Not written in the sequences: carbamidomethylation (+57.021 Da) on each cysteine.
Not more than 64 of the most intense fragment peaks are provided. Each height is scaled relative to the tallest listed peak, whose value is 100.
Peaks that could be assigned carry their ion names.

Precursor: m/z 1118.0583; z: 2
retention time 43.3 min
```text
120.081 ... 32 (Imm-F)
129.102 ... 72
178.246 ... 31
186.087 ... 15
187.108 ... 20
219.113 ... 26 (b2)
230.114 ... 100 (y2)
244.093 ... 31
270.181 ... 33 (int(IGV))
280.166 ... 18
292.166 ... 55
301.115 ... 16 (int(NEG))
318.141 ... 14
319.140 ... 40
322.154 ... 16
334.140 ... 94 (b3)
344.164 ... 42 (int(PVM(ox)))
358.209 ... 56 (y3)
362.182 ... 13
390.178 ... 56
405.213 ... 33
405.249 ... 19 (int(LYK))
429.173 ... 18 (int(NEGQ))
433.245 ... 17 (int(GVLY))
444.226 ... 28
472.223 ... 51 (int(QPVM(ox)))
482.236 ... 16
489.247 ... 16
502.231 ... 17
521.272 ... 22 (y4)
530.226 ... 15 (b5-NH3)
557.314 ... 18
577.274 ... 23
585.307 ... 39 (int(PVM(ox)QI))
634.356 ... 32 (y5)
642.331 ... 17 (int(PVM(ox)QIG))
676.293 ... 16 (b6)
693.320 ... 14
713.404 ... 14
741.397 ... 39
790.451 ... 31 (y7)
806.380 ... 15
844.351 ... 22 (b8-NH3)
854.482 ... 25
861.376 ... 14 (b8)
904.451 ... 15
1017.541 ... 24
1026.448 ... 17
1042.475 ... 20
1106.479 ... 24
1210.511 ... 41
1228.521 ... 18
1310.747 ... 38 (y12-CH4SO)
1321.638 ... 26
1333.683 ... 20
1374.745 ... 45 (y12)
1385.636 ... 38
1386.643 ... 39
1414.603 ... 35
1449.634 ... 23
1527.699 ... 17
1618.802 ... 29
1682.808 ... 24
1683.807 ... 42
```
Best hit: FADVNEGQPVM(ox)QIGVLYKPN
Estimated confidence: 90%
Next best: none
Modified residues: oxidation on M11
Monoisotopic mass: 2234.1042 Da
Share of listed intensity explained: 42%
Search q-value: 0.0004
Neutral mass: 2234.102 Da
Cleavage: one end was not made by the enzyme
Residues whose order the peaks leave open: F1-A2, V4-E6, G7-Q8, P9-I13, G14-V15, P19-N20

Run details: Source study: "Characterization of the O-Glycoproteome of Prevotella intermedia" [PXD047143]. Material from Prevotella intermedia ATCC 25611 = DSM 20706 was analysed. Experimental condition: strain: ATCC 25611. Proteins were subjected to digestion with trypsin. Data acquired on Orbitrap Fusion Lumos.